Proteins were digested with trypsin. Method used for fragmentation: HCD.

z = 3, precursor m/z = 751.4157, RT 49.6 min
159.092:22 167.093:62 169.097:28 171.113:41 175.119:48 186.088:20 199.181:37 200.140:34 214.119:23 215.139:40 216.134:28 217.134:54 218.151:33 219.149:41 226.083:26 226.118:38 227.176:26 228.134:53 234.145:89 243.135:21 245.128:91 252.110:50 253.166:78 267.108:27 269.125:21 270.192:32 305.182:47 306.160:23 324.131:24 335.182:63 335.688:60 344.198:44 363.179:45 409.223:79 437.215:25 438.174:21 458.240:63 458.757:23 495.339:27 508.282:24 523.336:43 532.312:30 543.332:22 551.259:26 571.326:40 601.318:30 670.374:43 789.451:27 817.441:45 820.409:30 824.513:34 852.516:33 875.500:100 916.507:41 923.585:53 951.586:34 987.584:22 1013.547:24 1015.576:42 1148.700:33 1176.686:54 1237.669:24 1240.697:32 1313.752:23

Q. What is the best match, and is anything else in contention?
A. LRPGVM(ox)FVVPAGHPFVNIASK, very high

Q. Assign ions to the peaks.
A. 234.145 y2; 305.182 y3; 532.312 y5; 875.500 y8; 1237.669 y12; 270.192 b2; 523.336 b5; 670.374 b6; 335.688 b6++; 817.441 b7; 409.223 b7++; 916.507 b8; 458.757 b8++; 1015.576 b9; 1240.697 b12; 216.134 y2-H2O; 253.166 b2-NH3; 175.119 b3-H2O++; 1176.686 b12-CH4SO; 1313.752 b13-CH4SO; 495.339 a5; 987.584 a9; 226.118 internal PAG; 344.198 internal PFV; 363.179 internal PAGH; 458.240 internal PFVN; 571.326 internal PFVNI

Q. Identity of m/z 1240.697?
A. What appears at m/z 1240.697 is b12, namely the first 12 residues (LRPGVMFVVPAG), charge 1+.

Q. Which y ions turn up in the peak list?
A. y2, y3, y5, y8 and y12.